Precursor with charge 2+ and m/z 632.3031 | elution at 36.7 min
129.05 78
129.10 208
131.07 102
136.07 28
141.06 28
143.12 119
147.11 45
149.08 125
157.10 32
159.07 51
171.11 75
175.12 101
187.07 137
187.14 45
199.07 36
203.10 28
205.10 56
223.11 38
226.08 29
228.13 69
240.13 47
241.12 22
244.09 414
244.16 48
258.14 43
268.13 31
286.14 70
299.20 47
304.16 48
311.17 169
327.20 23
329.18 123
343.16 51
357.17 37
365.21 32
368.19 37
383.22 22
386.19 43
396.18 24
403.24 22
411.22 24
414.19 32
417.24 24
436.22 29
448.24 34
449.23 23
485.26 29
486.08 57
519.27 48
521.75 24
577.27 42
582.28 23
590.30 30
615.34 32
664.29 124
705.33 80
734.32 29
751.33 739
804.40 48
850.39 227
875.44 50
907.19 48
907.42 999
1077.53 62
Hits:
* ADGLGVSSC[Carbamidomethyl]IER (prob. 99%)
Molecular formula: C50H86N16O20S
Mass error: -0.7 ppm
Explained intensity: 70%
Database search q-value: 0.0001
Order not shown by the fragments: A1-D2
Matched peaks:
129.05 78 unassigned
129.10 208 GV-CO internal
131.07 102 unassigned
136.07 28 unassigned
141.06 28 unassigned
143.12 119 GL-CO internal
147.11 45 unassigned
149.08 125 unassigned
157.10 32 GV internal
159.07 51 a2
171.11 75 GL internal
175.12 101 y1
187.07 137 b2
187.14 45 unassigned
199.07 36 unassigned
203.10 28 unassigned
205.10 56 unassigned
223.11 38 unassigned
226.08 29 b3-H2O
228.13 69 GLG internal
240.13 47 unassigned
241.12 22 unassigned
244.09 414 b3
244.16 48 unassigned
258.14 43 unassigned
268.13 31 unassigned
286.14 70 DGL internal
299.20 47 unassigned
304.16 48 y2
311.17 169 unassigned
327.20 23 GLGV internal
329.18 123 a4
343.16 51 DGLG internal
357.17 37 b4
365.21 32 unassigned
368.19 37 unassigned
383.22 22 unassigned
386.19 43 a5
396.18 24 b5-H2O
403.24 22 unassigned
411.22 24 unassigned
414.19 32 b5
417.24 24 y3
436.22 29 unassigned
448.24 34 unassigned
449.23 23 unassigned
485.26 29 unassigned
486.08 57 unassigned
519.27 48 unassigned
521.75 24 unassigned
577.27 42 y4
582.28 23 b7-H2O
590.30 30 unassigned
615.34 32 unassigned
664.29 124 y5
705.33 80 unassigned
734.32 29 y6-NH3
751.33 739 y6
804.40 48 unassigned
850.39 227 y7
875.44 50 unassigned
907.19 48 unassigned
907.42 999 y8
1077.53 62 y10

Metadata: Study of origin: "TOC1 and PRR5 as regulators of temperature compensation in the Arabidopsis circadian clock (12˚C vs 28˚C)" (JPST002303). The sample under study is from Arabidopsis thaliana. Proteins were subjected to digestion with trypsin. The mass spectrometer used was Orbitrap Exploris 480, with HCD as the fragmentation method.